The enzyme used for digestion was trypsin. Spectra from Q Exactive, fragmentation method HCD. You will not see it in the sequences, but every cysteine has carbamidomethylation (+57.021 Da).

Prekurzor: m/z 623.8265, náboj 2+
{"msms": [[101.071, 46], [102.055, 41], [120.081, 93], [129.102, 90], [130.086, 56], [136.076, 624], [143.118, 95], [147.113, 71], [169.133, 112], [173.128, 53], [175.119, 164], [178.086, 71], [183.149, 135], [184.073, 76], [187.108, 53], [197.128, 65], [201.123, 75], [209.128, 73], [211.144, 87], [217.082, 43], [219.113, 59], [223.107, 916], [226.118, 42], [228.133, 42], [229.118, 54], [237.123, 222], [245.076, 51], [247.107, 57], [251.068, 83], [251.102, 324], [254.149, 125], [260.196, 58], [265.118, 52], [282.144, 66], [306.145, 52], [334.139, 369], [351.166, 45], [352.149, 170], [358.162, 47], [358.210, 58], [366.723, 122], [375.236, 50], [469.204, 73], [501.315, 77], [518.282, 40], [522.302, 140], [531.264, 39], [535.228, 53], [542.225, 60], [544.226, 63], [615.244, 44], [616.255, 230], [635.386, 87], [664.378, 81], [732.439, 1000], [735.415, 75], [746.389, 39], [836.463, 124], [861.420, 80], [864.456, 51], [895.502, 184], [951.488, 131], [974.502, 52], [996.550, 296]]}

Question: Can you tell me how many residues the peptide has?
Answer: Residue count: 10.

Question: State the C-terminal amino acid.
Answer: R = arginine.

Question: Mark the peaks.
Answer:
mz,ion
175.119,y1
375.236,y3
522.302,y4
635.386,y5
732.439,y6
366.723,y6 2+
895.502,y7
996.550,y8
251.102,b2
352.149,b3
358.210,y3-NH3
334.139,b3-H2O
223.107,a2
173.128,int TV-CO
183.149,int PI-CO
201.123,int TV
211.144,int PI
237.123,int YT-CO
247.107,int YT-H2O
265.118,int YT
120.081,imm. F
136.076,imm. Y

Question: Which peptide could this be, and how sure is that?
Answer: SYTYPIFTVR (0.99)

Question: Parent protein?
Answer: Cytochrome b559 subunit beta (psbF, P56310), residues 6 to 15.

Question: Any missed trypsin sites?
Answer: No.

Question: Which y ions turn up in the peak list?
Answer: y1, y3, y4, y5, y6, y7 and y8.

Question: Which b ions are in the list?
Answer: b2 and b3.